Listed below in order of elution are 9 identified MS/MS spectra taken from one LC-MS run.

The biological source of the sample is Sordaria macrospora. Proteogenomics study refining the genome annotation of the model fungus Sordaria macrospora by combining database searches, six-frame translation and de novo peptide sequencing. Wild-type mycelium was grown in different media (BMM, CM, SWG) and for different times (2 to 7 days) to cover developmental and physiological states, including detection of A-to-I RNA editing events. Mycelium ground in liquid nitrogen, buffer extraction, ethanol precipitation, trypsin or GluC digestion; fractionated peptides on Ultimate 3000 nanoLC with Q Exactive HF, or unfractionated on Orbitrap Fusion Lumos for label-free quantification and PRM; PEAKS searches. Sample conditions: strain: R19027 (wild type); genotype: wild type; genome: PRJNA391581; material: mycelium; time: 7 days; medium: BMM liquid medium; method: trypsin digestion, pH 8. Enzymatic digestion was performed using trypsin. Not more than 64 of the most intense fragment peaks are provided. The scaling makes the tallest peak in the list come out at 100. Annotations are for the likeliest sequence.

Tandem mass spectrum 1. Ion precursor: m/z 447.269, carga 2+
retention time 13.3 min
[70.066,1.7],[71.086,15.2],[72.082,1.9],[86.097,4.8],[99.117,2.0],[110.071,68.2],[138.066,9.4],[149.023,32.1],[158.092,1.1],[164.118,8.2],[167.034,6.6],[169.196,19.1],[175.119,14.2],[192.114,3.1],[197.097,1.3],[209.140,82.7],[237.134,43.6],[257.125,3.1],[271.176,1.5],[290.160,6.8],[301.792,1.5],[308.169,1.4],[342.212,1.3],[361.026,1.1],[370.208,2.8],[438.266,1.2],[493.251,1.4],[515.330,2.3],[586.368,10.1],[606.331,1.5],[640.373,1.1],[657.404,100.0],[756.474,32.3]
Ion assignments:
y1 +R: 175.119
y4 +NLL: 515.330
y5 +A: 586.368
y6 +A: 657.404
y7 +V: 756.474
b2 +HV: 237.134
b3 +A: 308.169
b5 +AN: 493.251
b6 +L: 606.331
y1-NH3: 158.092
y2-NH3: 271.176
y6-NH3: 640.373
b3-H2O: 290.160
a2: 209.140
precursor-H2O++: 438.266
AAN internal: 257.125
AANL internal: 370.208
imm V: 72.082
imm L/I: 86.097
imm H: 110.071
Plausible peptides:
1. HVAANLLR | 0.99
Modified residues: none
Precursor neutral mass: 892.523 Da

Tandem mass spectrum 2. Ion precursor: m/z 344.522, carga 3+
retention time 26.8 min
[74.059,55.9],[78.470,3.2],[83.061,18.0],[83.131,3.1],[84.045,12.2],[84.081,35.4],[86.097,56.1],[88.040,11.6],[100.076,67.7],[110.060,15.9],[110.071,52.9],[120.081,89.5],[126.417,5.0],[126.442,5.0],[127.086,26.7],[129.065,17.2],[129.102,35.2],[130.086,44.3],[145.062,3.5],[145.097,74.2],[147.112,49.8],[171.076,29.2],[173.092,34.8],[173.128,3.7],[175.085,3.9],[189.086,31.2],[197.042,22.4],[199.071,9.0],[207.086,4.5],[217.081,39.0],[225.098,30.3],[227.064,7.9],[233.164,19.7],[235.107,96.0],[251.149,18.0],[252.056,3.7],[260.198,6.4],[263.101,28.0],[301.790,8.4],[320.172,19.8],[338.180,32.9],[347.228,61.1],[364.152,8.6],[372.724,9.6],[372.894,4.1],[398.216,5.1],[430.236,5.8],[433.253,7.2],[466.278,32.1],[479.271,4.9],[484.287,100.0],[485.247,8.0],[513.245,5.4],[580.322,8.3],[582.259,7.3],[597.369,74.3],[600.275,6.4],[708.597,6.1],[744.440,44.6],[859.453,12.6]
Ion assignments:
y1 +K: 147.112
y1++: 74.059
y2 +I: 260.198
y3 +S: 347.228
y4 +H: 484.287
y5 +I: 597.369
y6 +F: 744.440
y6++: 372.724
y7++ +D: 430.236
b2 +AT: 173.092
y1-H2O: 129.102
y1-NH3: 130.086
y4-H2O: 466.278
a2: 145.097
TD-CO internal: 189.086
TD-H2O internal: 199.071
HS-H2O internal: 207.086
TD internal: 217.081
HS internal: 225.098
DF-CO internal: 235.107
IH internal: 251.149
DF internal: 263.101
IHS-H2O internal: 320.172
IHS internal: 338.180
TDF internal: 364.152
FIH internal: 398.216
FIHS internal: 485.247
DFIH internal: 513.245
imm K-NH3: 84.081
imm L/I: 86.097
imm D: 88.040
imm H: 110.071
imm F: 120.081
Plausible peptides:
1. ATDFIHSIK | 0.99
Modified residues: none
Precursor neutral mass: 1030.544 Da

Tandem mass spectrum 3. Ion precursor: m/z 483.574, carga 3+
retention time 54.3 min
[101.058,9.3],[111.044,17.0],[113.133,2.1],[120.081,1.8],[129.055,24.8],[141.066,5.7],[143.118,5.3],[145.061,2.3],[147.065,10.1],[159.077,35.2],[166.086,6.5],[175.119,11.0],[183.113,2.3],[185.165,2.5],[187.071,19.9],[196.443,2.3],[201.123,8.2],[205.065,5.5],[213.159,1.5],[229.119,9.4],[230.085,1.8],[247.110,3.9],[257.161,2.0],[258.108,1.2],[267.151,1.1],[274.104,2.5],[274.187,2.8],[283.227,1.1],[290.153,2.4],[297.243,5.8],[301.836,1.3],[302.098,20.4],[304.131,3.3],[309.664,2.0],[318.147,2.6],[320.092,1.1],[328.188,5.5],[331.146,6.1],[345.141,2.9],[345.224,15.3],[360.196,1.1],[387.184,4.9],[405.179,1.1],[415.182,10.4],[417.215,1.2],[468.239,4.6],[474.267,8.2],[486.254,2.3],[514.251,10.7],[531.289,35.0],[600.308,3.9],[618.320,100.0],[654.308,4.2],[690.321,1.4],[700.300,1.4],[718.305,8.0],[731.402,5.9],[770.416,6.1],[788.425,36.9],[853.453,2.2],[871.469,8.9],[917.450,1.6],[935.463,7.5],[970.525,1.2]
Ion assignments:
y1 +R: 175.119
y2 +V: 274.187
y3 +A: 345.224
y4 +E: 474.267
y5 +G: 531.289
y6 +S: 618.320
y6++: 309.664
y7 +L: 731.402
y8 +G: 788.425
y9 +M[Oxidation]: 935.463
y9++: 468.239
b2 +DA: 187.071
b3 +D: 302.098
b4 +L: 415.182
b5 +V: 514.251
b7 +M[Oxidation]G: 718.305
y2-NH3: 257.161
y6-H2O: 600.308
y8-H2O: 770.416
y9-CH4SO: 871.469
y9-H2O: 917.450
y10-CH4SO: 970.525
b7-CH4SO: 654.308
b7-H2O: 700.300
a2: 159.077
a3: 274.104
a5: 486.254
SG internal: 145.061
LS-H2O internal: 183.113
LV-CO internal: 185.165
LS internal: 201.123
M[Oxidation]G internal: 205.065
LV internal: 213.159
DL internal: 229.119
VM[Oxidation] internal: 247.110
GEA internal: 258.108
VM[Oxidation]G internal: 304.131
M[Oxidation]GL internal: 318.147
DLV internal: 328.188
SGEA internal: 345.141
LVM[Oxidation] internal: 360.196
M[Oxidation]GLS internal: 405.179
LVM[Oxidation]G internal: 417.215
Plausible peptides:
1. DADLVM[Oxidation]GLSGEAVR | 0.99
Modified residues: oxidation on M6
Precursor neutral mass: 1447.700 Da

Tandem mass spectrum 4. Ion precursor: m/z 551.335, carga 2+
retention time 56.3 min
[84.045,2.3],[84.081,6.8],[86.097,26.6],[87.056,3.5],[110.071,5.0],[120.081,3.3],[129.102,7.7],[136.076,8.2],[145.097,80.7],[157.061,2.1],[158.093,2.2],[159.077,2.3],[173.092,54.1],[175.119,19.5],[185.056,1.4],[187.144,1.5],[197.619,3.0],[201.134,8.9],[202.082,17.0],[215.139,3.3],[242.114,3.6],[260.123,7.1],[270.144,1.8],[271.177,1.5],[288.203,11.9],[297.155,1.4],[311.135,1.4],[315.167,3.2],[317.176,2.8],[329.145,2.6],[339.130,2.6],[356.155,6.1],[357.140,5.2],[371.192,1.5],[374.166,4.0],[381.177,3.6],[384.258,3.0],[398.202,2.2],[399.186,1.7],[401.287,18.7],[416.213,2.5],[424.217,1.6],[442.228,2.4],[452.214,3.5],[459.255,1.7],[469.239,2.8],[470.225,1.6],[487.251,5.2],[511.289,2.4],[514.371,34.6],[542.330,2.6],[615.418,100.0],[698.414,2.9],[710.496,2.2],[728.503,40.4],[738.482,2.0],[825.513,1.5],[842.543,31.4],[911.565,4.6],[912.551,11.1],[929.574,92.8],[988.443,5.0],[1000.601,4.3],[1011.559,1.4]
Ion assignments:
y1 +R: 175.119
y2 +L: 288.203
y3 +L: 401.287
y4 +L: 514.371
y5 +T: 615.418
y6 +L: 728.503
y7 +N: 842.543
y8 +S: 929.574
b2 +TA: 173.092
b3 +S: 260.123
b4 +N: 374.166
b5 +L: 487.251
y1-NH3: 158.093
y2-NH3: 271.177
y3-NH3: 384.258
y6-H2O: 710.496
y7-NH3: 825.513
y8-H2O: 911.565
y8-NH3: 912.551
b3-H2O: 242.114
b4-H2O: 356.155
b4-NH3: 357.140
b5-H2O: 469.239
b5-NH3: 470.225
a2: 145.097
a5: 459.255
precursor-H2O++: 542.330
AS internal: 159.077
LT-CO internal: 187.144
SN internal: 202.082
LT internal: 215.139
SNL-H2O internal: 297.155
SNL internal: 315.167
SNLT internal: 416.213
imm L/I: 86.097
imm N: 87.056
Plausible peptides:
1. TASNLTLLLR | 0.99
Modified residues: none
Precursor neutral mass: 1100.655 Da

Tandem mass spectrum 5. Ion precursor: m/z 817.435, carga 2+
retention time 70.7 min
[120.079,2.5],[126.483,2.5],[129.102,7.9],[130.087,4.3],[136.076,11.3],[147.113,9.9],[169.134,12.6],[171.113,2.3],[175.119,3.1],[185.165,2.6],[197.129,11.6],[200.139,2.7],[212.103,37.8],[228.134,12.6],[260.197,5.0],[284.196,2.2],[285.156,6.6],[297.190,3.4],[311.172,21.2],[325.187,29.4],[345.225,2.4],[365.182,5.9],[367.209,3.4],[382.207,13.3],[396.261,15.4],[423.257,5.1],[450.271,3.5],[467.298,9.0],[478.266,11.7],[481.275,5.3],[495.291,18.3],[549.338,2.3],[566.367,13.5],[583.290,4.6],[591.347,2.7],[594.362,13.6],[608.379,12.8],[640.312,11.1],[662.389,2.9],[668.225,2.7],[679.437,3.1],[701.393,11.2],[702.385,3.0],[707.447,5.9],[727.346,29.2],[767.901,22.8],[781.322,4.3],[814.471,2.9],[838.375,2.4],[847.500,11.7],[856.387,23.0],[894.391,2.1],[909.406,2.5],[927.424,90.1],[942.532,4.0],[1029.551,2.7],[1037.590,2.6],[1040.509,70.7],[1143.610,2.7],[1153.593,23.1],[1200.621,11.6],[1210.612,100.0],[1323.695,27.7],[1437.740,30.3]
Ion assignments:
y1 +K: 147.113
y2 +L: 260.197
y3 +Y: 423.257
y4 +C[Carbamidomethyl]: 583.290
y5 +G: 640.312
y6 +S: 727.346
y7 +E: 856.387
y8 +A: 927.424
y9 +I: 1040.509
y10 +L: 1153.593
y11 +G: 1210.612
y12 +L: 1323.695
y13 +N: 1437.740
y14++ +P: 767.901
b2 +VP: 197.129
b3 +N: 311.172
b5 +LG: 481.275
b6 +L: 594.362
b7 +I: 707.447
y1-H2O: 129.102
y1-NH3: 130.087
y7-H2O: 838.375
y8-H2O: 909.406
a2: 169.134
a6: 566.367
LG internal: 171.113
NL-CO internal: 200.139
PN internal: 212.103
NL internal: 228.134
LGL internal: 284.196
NLG internal: 285.156
PNL internal: 325.187
PNLG internal: 382.207
PNLGL internal: 495.291
PNLGLI internal: 608.379
imm Y: 136.076
Plausible peptides:
1. VPNLGLIAESGC[Carbamidomethyl]YLK | 0.99
Modified residues: carbamidomethylation on C12
Precursor neutral mass: 1632.855 Da

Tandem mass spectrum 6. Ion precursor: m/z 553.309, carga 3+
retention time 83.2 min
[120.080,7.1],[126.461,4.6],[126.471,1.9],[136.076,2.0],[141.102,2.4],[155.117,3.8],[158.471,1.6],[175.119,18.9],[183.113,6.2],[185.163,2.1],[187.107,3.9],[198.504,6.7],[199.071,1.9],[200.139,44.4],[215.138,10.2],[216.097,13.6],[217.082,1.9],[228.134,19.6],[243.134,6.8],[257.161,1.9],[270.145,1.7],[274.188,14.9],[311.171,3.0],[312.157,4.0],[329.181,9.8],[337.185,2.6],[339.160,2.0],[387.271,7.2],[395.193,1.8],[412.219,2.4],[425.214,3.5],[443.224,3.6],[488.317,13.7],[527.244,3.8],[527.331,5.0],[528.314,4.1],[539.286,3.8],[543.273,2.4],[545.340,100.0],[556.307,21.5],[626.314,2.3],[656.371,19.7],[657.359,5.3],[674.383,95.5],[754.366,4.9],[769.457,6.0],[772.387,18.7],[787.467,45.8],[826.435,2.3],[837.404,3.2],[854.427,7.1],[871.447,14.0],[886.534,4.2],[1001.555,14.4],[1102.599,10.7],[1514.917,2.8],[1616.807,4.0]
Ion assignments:
y1 +R: 175.119
y2 +V: 274.188
y3 +I: 387.271
y4 +T: 488.317
y5 +G: 545.340
y6 +E: 674.383
y7 +L: 787.467
y8 +V: 886.534
y9 +D: 1001.555
y10 +T: 1102.599
b2 +NI: 228.134
b3 +T: 329.181
b4 +N: 443.224
b5 +L: 556.307
b6 +T: 657.359
b7 +D: 772.387
b8 +V: 871.447
y2-NH3: 257.161
y5-H2O: 527.331
y5-NH3: 528.314
y6-H2O: 656.371
y7-H2O: 769.457
b3-H2O: 311.171
b3-NH3: 312.157
b4-H2O: 425.214
b5-NH3: 539.286
b7-H2O: 754.366
b8-NH3: 854.427
a2: 200.139
TD-H2O internal: 199.071
IT internal: 215.138
TN internal: 216.097
TD internal: 217.082
LE internal: 243.134
Plausible peptides:
1. NITNLTDVLEGTIVR | 0.99
Modified residues: none
Precursor neutral mass: 1656.905 Da

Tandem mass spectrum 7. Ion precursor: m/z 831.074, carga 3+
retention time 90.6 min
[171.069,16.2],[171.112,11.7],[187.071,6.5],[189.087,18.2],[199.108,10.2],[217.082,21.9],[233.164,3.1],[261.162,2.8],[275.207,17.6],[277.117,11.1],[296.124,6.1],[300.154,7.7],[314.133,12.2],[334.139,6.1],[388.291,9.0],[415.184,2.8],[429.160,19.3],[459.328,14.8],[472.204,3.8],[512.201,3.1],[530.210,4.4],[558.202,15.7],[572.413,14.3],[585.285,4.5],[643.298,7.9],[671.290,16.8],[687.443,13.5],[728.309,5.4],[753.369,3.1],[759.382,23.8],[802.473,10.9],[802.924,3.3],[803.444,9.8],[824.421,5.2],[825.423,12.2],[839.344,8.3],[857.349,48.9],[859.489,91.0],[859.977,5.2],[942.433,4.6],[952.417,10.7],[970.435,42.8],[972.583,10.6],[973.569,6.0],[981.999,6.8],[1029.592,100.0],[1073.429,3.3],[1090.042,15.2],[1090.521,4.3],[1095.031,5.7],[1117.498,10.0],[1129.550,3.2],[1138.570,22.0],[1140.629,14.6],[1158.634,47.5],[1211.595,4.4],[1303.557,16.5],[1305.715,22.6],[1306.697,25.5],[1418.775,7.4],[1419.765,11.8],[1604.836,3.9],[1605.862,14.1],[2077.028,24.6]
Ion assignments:
y2 +KK: 275.207
y3 +I: 388.291
y4 +A: 459.328
y5 +I: 572.413
y6 +D: 687.443
y7 +D: 802.473
y8 +G: 859.489
y9 +I: 972.583
y10 +G: 1029.592
y11 +E: 1158.634
y12 +F: 1305.715
y13 +L: 1418.775
y15 +GE: 1604.836
y15++: 802.924
y19: 2077.028
b2 +TD: 217.082
b3 +P: 314.133
b4 +T: 415.184
b5 +D: 530.210
b10: 1073.429
y11-H2O: 1140.629
y21-NH3++: 1129.550
b3-H2O: 296.124
b5-H2O: 512.201
a2: 189.087
LG internal: 171.112
GE internal: 187.071
PT internal: 199.108
FE internal: 277.117
ELG internal: 300.154
FEG internal: 334.139
DPTD internal: 429.160
PTDDE internal: 558.202
PTDDEL internal: 671.290
Plausible peptides:
1. TDPTDDELGELFEGIGDDIAIKK | 0.99
Modified residues: none
Precursor neutral mass: 2490.200 Da

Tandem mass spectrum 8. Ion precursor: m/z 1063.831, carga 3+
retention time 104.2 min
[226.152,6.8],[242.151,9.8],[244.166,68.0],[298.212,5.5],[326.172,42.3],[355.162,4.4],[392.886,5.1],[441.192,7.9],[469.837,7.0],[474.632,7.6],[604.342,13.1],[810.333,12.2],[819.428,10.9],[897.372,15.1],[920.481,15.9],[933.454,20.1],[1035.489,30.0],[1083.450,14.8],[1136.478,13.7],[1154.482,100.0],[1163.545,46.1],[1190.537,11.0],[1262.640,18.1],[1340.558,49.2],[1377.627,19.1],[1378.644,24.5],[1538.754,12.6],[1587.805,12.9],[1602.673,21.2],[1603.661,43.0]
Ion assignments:
y2 +PK: 244.166
y6: 604.342
y8 +SQ: 819.428
y9 +T: 920.481
y12 +VQD: 1262.640
y15 +PLD: 1587.805
b6: 810.333
b7 +S: 897.372
b8 +W: 1083.450
b9 +A: 1154.482
b10 +W: 1340.558
b12 +FD: 1602.673
y2-H2O: 226.152
b9-H2O: 1136.478
DPL internal: 326.172
Plausible peptides:
1. IDWEHESWAWFDPLDVQDTSQFGGVPK | 0.90
Modified residues: none
Precursor neutral mass: 3188.471 Da

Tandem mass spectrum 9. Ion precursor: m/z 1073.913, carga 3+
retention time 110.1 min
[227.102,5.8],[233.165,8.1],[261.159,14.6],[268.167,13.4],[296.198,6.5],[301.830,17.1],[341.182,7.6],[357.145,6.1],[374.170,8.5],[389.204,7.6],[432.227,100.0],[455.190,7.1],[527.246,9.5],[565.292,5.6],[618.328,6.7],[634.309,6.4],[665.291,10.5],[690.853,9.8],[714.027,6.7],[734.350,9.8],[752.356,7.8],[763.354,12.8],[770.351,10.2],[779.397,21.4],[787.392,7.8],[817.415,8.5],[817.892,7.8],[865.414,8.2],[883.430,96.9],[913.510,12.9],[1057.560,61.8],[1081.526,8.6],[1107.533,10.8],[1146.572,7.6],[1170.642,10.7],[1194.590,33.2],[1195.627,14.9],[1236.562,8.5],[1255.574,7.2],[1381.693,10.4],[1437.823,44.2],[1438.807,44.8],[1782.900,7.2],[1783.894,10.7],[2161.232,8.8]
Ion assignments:
y4: 432.227
y6 +SV: 618.328
y9 +PVV: 913.510
y11 +GS: 1057.560
y12 +L: 1170.642
y15 +PAV: 1437.823
b7: 770.351
b8 +L: 883.430
b10 +PT: 1081.526
b12++ +LW: 690.853
b16: 1782.900
b8-H2O: 865.414
PVV internal: 296.198
GSPV internal: 341.182
b16 iso1: 1783.894
Plausible peptides:
1. HSLDAM[Oxidation]VLPTLWSTTLPAVLGSPVVSVPMGK | 0.90
Modified residues: oxidation on M6
Precursor neutral mass: 3218.717 Da